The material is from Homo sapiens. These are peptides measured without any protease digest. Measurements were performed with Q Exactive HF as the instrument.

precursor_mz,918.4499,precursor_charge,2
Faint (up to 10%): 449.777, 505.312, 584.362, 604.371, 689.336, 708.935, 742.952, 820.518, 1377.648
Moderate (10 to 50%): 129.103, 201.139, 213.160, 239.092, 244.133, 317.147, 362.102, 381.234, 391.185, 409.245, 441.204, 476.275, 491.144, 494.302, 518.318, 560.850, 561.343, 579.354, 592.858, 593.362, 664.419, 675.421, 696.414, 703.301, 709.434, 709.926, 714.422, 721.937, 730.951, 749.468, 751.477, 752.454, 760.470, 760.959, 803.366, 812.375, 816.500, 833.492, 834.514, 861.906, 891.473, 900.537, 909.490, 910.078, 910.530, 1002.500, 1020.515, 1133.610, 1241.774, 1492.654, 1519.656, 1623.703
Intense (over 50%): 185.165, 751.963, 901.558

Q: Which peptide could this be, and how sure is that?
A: LVMDDEIESEAKKESL (near certain, 99%)

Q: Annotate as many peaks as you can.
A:
185.165 → a2
213.160 → b2
362.102 → int MDD
476.275 → y4
491.144 → int MDDE
604.371 → y5
689.336 → y12²⁺
703.301 → b6
803.366 → y14-H2O²⁺
812.375 → y14²⁺
861.906 → y15²⁺
891.473 → y8
1002.500 → y9-H2O
1020.515 → y9
1133.610 → y10
1377.648 → y12

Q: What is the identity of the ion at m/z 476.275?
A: m/z 476.275 corresponds to y4, i.e. the last 4 residues (KESL), charge 1+.